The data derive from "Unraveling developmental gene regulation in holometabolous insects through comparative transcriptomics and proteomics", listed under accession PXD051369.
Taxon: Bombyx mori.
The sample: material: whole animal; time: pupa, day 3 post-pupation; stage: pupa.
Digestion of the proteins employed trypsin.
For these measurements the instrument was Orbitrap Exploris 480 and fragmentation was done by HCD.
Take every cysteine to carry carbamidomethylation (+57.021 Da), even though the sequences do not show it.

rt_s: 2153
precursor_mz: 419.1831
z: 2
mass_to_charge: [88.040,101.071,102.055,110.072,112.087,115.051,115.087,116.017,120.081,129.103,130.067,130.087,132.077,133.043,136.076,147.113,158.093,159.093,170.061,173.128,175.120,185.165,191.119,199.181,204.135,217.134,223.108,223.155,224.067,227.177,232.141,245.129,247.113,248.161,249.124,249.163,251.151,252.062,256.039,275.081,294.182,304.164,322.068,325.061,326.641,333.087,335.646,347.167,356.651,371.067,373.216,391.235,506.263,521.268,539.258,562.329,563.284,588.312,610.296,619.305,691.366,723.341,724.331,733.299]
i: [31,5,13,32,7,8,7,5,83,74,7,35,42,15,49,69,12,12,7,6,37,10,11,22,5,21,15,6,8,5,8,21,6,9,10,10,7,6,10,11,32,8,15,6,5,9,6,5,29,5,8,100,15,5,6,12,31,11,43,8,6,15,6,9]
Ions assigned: 88.040: imm D; 120.081: imm F; 129.103: y_1-H2O; 130.087: y_1-NH3; 133.043: imm C(cam); 147.113: y_1; 275.081: b_2; 294.182: y_2; 333.087: CGD internal; 391.235: y_3; 506.263: y_4; 563.284: y_5
Proposed sequence: NCGDPFK (confidence 99%)
Monoisotopic mass: 836.3487 Da
Error: +3.5 ppm
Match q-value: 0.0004
Stretches of unproven order: N1-C2